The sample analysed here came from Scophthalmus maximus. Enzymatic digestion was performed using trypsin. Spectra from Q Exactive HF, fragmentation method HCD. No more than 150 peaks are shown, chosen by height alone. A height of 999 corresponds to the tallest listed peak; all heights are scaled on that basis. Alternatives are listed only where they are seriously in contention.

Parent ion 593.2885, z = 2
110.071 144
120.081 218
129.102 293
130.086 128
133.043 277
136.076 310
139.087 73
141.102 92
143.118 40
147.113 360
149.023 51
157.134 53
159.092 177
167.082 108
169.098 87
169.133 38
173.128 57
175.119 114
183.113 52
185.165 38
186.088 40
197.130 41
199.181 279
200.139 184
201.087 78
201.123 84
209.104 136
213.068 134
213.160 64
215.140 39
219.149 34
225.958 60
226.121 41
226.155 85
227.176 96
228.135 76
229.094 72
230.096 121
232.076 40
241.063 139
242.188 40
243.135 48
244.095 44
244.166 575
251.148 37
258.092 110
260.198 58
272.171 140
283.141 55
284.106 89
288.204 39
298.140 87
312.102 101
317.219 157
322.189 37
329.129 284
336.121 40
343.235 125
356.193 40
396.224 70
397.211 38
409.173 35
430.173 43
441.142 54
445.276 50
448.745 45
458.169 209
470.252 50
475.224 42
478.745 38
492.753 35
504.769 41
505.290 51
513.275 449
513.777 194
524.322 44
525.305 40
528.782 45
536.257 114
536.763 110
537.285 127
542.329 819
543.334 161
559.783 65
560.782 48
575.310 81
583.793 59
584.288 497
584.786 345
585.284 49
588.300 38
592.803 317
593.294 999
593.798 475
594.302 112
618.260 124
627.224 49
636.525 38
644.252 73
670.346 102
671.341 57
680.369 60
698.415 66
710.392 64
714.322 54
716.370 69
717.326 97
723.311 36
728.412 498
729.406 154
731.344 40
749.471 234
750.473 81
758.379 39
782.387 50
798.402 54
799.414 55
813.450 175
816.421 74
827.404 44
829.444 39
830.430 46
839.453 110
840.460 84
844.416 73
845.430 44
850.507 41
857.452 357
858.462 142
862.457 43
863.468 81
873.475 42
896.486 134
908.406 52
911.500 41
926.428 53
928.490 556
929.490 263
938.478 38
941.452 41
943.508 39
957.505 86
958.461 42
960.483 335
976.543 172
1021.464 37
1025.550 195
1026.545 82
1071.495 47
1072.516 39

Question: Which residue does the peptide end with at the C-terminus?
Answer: Lysine [K].

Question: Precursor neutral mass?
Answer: 1184.562 Da, which is the difference m/z − 1.00728 multiplied by 2.

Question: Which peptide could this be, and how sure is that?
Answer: C(cam)PAEWPQGLK
ID confidence: firm

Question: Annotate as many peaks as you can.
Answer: 129.10 y1-H2O | 130.09 y1-NH3 | 133.04 a1 | 141.10 internal PA-CO | 147.11 y1 | 159.09 Imm-W | 169.10 internal PA | 186.09 internal QG | 201.09 internal AE | 226.12 internal PQ | 230.10 a2 | 242.19 y2-H2O | 258.09 b2 | 260.20 y2 | 283.14 internal PQG | 298.14 internal PAE | 317.22 y3 | 329.13 b3 | 356.19 y6-NH3²⁺ | 396.22 internal PQGL | 430.17 a4 | 445.28 y4 | 458.17 b4 | 513.28 y9²⁺ | 513.78 y9²⁺ M+1 | 525.31 y5-NH3 | 542.33 y5 | 543.33 y5 M+1 | 584.29 prec-H2O²⁺ | 584.79 prec-H2O²⁺ M+1 | 585.28 prec-H2O²⁺ M+2 | 593.29 prec²⁺ | 593.80 prec²⁺ M+1 | 594.30 prec²⁺ M+2 | 644.25 b5 | 728.41 y6 | 839.45 y7-H2O | 840.46 y7-H2O M+1 | 857.45 y7 | 858.46 y7 M+1 | 928.49 y8 | 929.49 y8 M+1 | 1021.46 b9-H2O | 1025.55 y9 | 1026.55 y9 M+1
Looks chimeric with: LLM(ox)DQNIVPK (2+, m/z 593.83): 227.18 b2 | 244.17 y2 | 343.24 y3 | 731.34 b6 | 813.45 y7 | 960.48 y8